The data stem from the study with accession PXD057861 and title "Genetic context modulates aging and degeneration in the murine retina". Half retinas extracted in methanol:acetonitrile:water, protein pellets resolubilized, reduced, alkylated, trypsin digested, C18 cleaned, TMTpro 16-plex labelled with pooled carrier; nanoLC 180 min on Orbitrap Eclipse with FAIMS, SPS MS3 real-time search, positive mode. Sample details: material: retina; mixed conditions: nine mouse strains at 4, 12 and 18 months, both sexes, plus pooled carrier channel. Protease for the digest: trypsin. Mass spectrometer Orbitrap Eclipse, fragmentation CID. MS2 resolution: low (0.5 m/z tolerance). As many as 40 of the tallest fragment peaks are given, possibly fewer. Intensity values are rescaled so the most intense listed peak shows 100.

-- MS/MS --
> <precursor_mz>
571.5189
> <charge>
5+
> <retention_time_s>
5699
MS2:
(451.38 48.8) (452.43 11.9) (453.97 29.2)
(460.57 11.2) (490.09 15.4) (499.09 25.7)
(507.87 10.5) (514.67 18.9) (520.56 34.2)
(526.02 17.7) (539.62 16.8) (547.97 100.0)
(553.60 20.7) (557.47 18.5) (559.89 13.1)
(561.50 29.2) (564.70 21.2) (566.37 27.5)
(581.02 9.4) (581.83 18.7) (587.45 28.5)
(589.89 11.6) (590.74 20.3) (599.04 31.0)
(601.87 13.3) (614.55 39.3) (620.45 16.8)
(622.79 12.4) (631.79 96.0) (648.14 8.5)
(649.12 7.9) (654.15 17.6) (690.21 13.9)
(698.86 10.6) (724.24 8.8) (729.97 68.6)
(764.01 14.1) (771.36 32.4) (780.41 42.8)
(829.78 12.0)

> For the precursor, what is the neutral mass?
In daltons, 2852.558, from (m/z − 1.00728) × 5.

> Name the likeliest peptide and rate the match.
(+304.21)-IYFHGEPIPVTVTVTNNTDK(+304.21)
Match confidence: 0.99

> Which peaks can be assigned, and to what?
451.38  y1+
452.43  y1+ iso1
566.37  y2+
599.04  y8++
631.79  b8++
698.86  y10++
780.41  b11++
829.78  b12++